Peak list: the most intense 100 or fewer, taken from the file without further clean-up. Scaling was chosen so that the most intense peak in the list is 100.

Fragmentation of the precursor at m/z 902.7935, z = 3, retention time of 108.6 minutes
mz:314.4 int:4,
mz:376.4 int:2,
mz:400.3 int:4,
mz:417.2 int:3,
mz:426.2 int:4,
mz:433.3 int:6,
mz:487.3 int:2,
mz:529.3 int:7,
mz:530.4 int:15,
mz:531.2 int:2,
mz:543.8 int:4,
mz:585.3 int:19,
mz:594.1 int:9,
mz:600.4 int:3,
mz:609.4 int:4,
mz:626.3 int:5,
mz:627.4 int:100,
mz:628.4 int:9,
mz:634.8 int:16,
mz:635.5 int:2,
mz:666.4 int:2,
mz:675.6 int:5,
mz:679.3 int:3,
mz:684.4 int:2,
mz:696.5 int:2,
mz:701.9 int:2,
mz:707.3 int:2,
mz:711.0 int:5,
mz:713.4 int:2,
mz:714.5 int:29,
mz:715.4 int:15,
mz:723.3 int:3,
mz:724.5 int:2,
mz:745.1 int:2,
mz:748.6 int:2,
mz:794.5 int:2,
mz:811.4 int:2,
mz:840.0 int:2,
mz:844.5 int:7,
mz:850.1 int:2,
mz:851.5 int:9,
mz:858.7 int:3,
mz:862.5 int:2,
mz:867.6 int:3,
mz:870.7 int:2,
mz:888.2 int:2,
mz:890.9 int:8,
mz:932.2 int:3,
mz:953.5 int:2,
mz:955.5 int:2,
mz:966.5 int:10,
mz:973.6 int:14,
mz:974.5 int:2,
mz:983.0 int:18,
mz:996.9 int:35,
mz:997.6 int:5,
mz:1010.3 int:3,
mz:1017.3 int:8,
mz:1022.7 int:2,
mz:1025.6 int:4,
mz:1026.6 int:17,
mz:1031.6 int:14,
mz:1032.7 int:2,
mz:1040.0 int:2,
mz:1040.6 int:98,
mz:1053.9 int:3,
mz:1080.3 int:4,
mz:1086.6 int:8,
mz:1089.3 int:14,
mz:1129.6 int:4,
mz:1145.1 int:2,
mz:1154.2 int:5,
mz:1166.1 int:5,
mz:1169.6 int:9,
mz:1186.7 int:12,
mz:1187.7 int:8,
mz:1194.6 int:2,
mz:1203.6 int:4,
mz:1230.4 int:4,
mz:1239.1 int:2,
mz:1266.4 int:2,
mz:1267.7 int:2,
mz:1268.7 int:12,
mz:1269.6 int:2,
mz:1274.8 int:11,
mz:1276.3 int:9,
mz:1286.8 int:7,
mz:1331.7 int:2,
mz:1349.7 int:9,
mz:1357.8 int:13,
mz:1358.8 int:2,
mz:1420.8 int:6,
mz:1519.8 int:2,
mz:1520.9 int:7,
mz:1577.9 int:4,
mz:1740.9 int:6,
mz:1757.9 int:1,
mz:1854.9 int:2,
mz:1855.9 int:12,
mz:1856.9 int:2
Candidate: [+229.1629]-AVEADEELTVAYGYDHSPPGK[+229.1629], probability 99%
Chemical formula: C115[13C]8H186N26[15N]2O40
Intensity explained: 74%
Bonds covered: 19 of 20
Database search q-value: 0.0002
Order not shown by the fragments: D5-E6
Fragment annotation: 314.4 -> y4++ | 400.3 -> b2 | 433.3 -> y2 | 529.3 -> b3 | 530.4 -> y3 | 594.1 -> y9++ | 600.4 -> b4 | 609.4 -> y4-H2O | 627.4 -> y4 | 628.4 -> y4 isotope | 634.8 -> b10-H2O++ | 666.4 -> y10-H2O++ | 675.6 -> y10++ | 696.5 -> y5-H2O | 701.9 -> y11-H2O++ | 711.0 -> y11++ | 714.5 -> y5 | 844.5 -> b6 | 851.5 -> y6 | 867.6 -> y14++ | 932.2 -> y15++ | 966.5 -> y7 | 973.6 -> b7 | 974.5 -> b7 isotope | 996.9 -> b16++ or y16++ | 1031.6 -> b17-H2O++ | 1040.6 -> b17++ | 1086.6 -> b8 | 1089.3 -> b18++ | 1129.6 -> y8 | 1145.1 -> y19-H2O++ | 1154.2 -> y19++ | 1166.1 -> b20++ | 1169.6 -> b9-H2O or y9-NH3 | 1186.7 -> y9 | 1187.7 -> b9 | 1194.6 -> y20-H2O++ | 1203.6 -> y20++ | 1268.7 -> b10-H2O | 1269.6 -> b10-H2O isotope | 1286.8 -> b10 | 1331.7 -> y10-H2O | 1349.7 -> y10 | 1357.8 -> b11 | 1358.8 -> b11 isotope | 1420.8 -> y11 | 1519.8 -> y12 | 1520.9 -> b12 | 1577.9 -> b13 | 1740.9 -> b14 | 1855.9 -> b15 | 1856.9 -> b15 isotope

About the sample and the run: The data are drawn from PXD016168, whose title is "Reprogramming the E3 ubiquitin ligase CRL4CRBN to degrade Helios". Origin (species): Homo sapiens. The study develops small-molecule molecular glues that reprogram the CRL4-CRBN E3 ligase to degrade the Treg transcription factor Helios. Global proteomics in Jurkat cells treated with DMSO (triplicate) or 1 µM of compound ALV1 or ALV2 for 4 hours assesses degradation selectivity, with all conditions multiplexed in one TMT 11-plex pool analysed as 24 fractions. Experimental condition: run type: fraction series; strain: Jurkat; material: cells; health: T-cell acute lymphoblastic leukemia cell line; time: 4 hours; tmt channels: vehicle (DMSO) x3, ALV1 1 µM, ALV2 1 µM; fraction: 22. Proteins were digested with trypsin. How were the spectra acquired? On Orbitrap Fusion Lumos, using CID. Fragments were measured at unit resolution, so match them within 0.5 m/z.